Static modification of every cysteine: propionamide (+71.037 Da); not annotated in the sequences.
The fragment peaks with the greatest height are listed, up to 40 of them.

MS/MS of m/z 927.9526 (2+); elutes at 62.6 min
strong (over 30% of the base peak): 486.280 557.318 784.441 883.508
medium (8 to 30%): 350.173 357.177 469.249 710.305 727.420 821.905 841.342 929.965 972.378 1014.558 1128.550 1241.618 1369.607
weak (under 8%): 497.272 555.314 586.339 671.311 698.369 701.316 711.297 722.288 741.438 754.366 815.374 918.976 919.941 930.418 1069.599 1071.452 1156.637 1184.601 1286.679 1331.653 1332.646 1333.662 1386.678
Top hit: SYVSSGEMMVGGLAPGR[+0.9840]R (prob. 65%); SYVSSGEMMVGGLAPGRR[+0.9840] (prob. 25%)
Same sequence; the site is what is uncertain.
Species: Homo sapiens
Peaks accounted for, taking the likeliest candidate: 350.173 is b_3 | 469.249 is y_4-NH3 | 486.280 is y_4 | 557.318 is y_5 | 710.305 is b_7 | 727.420 is y_7 | 784.441 is y_8 | 841.342 is b_8 | 883.508 is y_9 | 972.378 is b_9 | 1014.558 is y_10 | 1071.452 is b_10 | 1128.550 is y_11-NH3 | 1331.653 is y_13 | 1332.646 is y_13 M+1 | 1369.607 is b_14

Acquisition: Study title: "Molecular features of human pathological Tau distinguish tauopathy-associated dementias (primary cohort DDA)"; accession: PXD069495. The sample derives from Homo sapiens. Conditions of this sample: material: cerebral cortex; clinical group: Alzheimer disease; extract: sarkosyl-insoluble fraction. Digestion of the proteins employed trypsin. Acquisition was done on timsTOF Pro.